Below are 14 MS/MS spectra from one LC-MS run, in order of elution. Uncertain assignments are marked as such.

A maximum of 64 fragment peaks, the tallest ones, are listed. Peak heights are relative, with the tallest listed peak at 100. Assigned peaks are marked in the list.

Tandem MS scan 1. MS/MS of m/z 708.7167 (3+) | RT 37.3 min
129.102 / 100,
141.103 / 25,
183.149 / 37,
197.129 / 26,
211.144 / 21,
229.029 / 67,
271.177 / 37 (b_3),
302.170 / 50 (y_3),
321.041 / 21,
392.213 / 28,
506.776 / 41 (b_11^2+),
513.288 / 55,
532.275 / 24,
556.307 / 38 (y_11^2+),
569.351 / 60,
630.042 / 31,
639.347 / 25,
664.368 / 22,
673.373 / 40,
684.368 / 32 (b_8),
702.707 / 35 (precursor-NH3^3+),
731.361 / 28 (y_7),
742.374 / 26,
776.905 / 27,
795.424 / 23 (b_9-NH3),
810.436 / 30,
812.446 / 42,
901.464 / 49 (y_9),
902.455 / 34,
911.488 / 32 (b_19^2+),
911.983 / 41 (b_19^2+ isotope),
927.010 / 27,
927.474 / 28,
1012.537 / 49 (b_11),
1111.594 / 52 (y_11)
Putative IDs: {"KAAPTASGKAEPLAVGKEDPVS isolated at M+1": "90%"}
Order taken from the database: K1-A3, P4-G8, K9-E11, P12-L13, A14-V15, G16-D19, P20-S22

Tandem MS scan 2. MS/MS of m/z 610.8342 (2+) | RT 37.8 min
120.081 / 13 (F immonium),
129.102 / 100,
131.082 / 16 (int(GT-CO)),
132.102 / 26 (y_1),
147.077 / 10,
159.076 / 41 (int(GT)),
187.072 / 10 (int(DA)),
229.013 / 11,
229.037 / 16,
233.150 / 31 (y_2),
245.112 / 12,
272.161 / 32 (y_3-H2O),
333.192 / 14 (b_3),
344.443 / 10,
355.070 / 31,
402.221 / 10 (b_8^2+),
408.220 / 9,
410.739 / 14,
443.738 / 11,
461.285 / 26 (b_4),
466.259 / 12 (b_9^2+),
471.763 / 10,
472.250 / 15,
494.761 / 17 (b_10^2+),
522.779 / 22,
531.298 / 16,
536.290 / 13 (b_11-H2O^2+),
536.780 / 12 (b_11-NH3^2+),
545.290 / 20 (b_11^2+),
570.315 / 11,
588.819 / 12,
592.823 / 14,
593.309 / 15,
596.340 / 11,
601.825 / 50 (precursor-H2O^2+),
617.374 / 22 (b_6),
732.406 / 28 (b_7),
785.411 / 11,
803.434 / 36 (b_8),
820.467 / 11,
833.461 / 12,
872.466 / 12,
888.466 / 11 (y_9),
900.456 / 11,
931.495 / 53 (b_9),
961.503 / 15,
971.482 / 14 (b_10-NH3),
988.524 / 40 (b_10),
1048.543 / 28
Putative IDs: {"KGFKGVDAQGTL": "99%"}
Order taken from the database: K1-F3, G5-V6

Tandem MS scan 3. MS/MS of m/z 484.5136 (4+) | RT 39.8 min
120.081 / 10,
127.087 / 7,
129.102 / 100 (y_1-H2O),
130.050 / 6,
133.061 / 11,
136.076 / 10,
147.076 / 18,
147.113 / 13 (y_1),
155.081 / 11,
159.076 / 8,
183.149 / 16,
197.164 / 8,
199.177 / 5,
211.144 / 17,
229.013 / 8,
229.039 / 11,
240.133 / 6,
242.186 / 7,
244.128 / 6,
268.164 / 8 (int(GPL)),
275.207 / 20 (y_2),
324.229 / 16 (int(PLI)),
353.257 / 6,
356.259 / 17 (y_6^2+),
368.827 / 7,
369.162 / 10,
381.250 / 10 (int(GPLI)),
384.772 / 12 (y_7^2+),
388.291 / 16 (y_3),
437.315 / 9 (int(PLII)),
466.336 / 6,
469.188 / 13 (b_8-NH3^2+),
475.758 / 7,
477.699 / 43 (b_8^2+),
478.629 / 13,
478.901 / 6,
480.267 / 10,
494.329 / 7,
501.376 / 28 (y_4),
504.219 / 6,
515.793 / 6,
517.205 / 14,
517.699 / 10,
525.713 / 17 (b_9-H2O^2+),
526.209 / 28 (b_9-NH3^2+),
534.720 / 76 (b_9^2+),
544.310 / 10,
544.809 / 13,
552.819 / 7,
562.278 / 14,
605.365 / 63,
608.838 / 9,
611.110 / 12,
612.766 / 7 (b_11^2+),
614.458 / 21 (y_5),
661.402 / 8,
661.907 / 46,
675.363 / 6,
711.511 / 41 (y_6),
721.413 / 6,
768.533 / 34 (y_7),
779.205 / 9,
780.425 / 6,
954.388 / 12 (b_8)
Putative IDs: {"(carb)-KHNEETGDNVGPLIIKK": "85%", "something unlisted": "15%"}
Order taken from the database: K1-D8

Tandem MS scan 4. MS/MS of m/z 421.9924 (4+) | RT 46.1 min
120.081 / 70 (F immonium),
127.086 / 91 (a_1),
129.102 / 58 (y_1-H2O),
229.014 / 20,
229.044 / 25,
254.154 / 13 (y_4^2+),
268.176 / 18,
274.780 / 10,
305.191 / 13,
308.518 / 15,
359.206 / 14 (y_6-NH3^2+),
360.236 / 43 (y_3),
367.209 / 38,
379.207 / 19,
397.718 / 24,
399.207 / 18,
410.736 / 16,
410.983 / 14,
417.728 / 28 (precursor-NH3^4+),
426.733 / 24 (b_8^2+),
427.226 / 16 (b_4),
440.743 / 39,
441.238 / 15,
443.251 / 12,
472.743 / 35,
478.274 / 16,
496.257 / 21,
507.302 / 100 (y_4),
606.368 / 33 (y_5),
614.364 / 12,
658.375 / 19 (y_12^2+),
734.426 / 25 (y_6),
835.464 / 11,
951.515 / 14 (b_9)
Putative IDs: {"(cam)-PSKGPLQSVQVFGRK": "65%", "PSK(cam)GPLQSVQVFGRK": "5%", "something unlisted": "30%"}
Localization is not certain.

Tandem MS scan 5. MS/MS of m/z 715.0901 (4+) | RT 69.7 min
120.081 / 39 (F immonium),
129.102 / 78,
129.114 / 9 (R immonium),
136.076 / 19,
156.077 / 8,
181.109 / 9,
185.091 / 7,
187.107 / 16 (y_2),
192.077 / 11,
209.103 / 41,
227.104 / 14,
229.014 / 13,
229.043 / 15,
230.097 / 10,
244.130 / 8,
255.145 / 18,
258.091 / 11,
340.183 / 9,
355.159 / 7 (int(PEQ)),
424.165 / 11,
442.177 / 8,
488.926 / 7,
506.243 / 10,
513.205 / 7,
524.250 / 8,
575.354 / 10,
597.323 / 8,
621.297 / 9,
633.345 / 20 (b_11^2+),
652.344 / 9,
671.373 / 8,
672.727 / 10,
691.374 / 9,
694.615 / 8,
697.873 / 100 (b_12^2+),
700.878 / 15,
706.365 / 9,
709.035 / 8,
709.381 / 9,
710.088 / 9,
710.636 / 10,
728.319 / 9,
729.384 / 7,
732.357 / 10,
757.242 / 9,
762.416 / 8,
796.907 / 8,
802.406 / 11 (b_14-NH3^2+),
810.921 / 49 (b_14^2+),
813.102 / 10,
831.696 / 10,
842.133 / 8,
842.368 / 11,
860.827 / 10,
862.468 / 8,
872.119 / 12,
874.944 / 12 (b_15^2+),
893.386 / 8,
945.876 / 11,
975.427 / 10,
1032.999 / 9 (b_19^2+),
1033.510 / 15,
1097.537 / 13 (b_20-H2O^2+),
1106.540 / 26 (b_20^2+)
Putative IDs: {"KPKPREPFDLGEPEQSN(deam)GGFPC(cam)TTAP": "90%"}
Order taken from the database: K1-G11, P13-E14, S16-G19, P21-T24, A25-P26

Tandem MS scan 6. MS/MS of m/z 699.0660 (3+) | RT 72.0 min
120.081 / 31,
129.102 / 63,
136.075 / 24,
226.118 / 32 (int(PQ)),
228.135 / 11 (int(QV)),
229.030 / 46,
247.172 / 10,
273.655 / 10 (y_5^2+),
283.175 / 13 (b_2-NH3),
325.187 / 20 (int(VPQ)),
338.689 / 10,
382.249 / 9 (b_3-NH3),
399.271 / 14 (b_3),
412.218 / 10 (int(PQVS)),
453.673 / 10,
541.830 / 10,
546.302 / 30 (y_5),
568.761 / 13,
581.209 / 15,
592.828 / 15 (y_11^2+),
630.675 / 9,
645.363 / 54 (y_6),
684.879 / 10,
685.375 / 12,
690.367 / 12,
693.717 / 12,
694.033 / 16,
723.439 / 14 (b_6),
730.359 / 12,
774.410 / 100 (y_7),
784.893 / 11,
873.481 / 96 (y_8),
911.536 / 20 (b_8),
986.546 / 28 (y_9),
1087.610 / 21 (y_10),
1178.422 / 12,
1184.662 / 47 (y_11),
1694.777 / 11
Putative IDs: {"KK(carb)VPQVSTPTLVEVSRNLG": "60%", "(carb)-KKVPQVSTPTLVEVSRNLG": "25%", "something unlisted": "15%"}
Localization is not certain.

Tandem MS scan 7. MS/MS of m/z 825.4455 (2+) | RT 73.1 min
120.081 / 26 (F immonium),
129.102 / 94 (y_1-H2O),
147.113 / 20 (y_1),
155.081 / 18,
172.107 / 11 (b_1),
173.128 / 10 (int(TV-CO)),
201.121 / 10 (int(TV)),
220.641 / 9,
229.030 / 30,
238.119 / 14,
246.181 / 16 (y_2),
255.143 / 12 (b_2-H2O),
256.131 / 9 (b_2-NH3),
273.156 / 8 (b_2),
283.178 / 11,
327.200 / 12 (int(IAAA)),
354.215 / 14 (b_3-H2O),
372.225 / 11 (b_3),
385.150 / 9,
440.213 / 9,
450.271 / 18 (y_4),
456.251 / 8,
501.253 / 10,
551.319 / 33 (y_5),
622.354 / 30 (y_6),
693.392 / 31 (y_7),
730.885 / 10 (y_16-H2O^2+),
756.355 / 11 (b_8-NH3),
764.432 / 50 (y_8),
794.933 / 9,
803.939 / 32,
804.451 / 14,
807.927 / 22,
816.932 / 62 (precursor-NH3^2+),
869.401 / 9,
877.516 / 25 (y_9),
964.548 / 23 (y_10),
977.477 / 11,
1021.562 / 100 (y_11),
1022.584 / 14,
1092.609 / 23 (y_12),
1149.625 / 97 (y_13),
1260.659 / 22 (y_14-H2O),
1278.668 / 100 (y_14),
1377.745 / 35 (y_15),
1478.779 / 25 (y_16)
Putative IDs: {"(carb)-KTVEGAGSIAAATGFVK": "85%", "something unlisted": "15%"}
Order taken from the database: G14-F15

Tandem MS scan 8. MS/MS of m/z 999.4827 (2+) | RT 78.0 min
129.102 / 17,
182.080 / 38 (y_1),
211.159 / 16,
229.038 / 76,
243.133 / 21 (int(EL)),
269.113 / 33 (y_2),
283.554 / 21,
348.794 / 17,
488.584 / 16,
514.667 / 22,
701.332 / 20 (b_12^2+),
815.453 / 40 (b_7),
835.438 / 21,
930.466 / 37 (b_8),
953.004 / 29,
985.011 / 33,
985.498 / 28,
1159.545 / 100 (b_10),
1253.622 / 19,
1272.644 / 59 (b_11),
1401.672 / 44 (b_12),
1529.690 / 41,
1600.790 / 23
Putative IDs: {"KELTTEIDNN(deam)IEQISSY": "65%", "KELTTEIDN(deam)NIEQISSY": "25%"}
Localization is not certain.

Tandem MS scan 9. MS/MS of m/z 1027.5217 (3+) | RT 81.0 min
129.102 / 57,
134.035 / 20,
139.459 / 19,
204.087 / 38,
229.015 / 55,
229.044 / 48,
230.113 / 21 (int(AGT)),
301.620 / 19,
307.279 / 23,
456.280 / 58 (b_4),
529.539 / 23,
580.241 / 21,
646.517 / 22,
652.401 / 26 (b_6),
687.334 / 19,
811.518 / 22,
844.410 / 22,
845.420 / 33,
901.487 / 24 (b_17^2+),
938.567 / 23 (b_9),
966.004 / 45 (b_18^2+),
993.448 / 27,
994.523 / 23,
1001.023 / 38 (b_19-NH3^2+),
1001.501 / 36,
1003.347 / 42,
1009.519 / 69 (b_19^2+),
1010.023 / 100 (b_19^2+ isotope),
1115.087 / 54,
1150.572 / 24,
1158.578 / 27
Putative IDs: {"KVIDPVTGKPC(cam)AGTTYLESPLSSETTQLS isolated at M+1": "60%", "something unlisted": "40%"}

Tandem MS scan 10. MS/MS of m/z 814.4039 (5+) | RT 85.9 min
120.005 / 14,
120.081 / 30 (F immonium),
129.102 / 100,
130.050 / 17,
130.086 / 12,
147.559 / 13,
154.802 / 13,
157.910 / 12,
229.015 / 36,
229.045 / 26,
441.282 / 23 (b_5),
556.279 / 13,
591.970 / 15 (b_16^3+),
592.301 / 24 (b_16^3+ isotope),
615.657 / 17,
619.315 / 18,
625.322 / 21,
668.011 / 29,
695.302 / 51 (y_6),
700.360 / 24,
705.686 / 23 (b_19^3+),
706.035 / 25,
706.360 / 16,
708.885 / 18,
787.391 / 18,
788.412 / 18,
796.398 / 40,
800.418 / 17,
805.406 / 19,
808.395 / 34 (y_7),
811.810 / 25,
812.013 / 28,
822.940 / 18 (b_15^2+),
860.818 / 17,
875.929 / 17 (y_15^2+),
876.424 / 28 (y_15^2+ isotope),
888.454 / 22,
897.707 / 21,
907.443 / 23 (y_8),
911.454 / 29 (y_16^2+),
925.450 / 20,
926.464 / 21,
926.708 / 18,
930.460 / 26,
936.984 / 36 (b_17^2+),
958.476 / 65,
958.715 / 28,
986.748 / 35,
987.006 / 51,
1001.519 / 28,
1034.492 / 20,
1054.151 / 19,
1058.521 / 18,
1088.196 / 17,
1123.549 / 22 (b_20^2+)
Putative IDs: {"KAAAVPVEFQEHHLSEVQNMASEEKLEQVLSSMKEN isolated at M+1": "85%", "something unlisted": "15%"}
Order taken from the database: K1-V5, P6-S15, Q18-N19, S22-Q28, S31-N36

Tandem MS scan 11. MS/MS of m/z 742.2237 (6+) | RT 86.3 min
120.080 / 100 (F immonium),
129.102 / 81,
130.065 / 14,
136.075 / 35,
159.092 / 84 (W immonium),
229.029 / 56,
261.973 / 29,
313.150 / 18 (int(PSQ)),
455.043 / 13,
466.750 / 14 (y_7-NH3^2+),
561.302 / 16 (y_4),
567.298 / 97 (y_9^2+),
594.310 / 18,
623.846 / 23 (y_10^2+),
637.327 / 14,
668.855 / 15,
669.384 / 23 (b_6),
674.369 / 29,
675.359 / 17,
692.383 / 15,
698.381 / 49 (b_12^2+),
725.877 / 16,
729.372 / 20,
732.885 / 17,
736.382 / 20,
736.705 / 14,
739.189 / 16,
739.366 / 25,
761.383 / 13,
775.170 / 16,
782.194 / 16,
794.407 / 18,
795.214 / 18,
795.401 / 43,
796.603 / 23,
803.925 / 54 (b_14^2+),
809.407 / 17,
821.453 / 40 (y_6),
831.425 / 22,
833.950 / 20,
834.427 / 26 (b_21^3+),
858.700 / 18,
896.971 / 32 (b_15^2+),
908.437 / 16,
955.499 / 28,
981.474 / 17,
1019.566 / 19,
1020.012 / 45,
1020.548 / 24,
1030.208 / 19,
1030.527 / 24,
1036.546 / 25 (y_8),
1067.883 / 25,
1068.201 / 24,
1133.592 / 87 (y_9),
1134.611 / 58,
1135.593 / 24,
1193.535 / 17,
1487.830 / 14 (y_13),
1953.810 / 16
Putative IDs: {"KGEILQIVNREDPNWWQASHVKEGGSAGLIPSQFLEEKR isolated at M+2": "90%"}
Order taken from the database: K1-Q6, I7-D12, P13-N14, W16-V21, K22-S26, A27-L29, S32-Q33, F34-L35, E36-R39

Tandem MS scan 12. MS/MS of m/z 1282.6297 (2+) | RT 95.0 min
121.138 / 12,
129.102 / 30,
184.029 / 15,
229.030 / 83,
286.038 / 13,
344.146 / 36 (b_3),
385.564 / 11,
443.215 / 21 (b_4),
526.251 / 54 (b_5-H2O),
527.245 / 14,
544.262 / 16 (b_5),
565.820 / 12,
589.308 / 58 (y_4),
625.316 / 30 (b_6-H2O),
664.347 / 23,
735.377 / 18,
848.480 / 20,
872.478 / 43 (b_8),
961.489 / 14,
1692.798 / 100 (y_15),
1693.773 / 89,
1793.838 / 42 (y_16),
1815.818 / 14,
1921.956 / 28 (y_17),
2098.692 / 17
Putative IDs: {"DDLVTVKTPAFAESVTEGDVRWE": "90%"}
Order taken from the database: D1-L3, P9-D19, V20-E23

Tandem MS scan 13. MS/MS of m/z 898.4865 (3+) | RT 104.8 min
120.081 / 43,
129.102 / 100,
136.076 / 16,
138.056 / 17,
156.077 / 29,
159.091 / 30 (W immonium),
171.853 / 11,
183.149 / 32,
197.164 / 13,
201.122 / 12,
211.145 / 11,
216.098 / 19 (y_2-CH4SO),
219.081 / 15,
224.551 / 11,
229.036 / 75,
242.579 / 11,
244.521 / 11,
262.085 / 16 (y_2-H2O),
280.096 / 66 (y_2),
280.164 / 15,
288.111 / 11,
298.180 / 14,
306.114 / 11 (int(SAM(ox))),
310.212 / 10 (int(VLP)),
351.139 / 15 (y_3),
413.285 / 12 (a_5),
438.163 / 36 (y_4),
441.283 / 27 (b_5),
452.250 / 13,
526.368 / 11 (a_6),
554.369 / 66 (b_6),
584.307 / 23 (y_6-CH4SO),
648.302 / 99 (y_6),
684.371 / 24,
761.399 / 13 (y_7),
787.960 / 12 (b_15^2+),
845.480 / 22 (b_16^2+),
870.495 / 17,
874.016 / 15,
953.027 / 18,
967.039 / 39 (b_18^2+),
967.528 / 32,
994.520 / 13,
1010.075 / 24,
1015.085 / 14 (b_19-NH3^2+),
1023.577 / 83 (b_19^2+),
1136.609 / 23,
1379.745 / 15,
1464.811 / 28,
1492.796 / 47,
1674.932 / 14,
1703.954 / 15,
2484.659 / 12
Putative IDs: {"KAAAVLPVLDLAQRQN(deam)GWLPISAM(ox)N": "80%", "something unlisted": "20%"}

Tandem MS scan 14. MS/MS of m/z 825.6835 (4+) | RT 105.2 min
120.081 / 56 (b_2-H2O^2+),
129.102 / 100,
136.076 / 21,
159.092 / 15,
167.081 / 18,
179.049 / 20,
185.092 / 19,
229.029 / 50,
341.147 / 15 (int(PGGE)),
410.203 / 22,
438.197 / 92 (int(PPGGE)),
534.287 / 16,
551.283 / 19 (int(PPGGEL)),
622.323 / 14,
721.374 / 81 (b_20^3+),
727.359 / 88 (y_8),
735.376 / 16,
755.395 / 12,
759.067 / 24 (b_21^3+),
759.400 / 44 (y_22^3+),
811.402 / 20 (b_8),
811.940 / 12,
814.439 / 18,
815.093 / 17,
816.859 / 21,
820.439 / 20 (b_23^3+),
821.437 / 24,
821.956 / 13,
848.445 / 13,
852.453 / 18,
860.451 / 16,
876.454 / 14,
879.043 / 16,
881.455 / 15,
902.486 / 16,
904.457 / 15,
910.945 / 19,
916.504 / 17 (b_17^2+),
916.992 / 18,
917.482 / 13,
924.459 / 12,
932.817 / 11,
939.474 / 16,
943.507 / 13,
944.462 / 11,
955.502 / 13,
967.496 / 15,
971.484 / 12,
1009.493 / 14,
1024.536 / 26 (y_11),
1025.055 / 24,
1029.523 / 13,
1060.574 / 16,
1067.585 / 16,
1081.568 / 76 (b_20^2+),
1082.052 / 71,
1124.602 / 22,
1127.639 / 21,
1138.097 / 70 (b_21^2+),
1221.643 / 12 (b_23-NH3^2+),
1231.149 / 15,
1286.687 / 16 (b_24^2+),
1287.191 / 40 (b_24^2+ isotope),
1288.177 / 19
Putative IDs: {"KQGEGVPDLVHVMRTLASENIPSLPPGGELAS isolated at M+1": "60%", "something unlisted": "40%"}

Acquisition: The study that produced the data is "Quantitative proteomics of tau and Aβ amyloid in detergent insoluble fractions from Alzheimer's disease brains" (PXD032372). This one is from Homo sapiens. Sample details: material: frontal cortex; clinical group: Alzheimer's disease. Cleavage enzyme: Lys-N. Run on Orbitrap Eclipse, fragmented with HCD.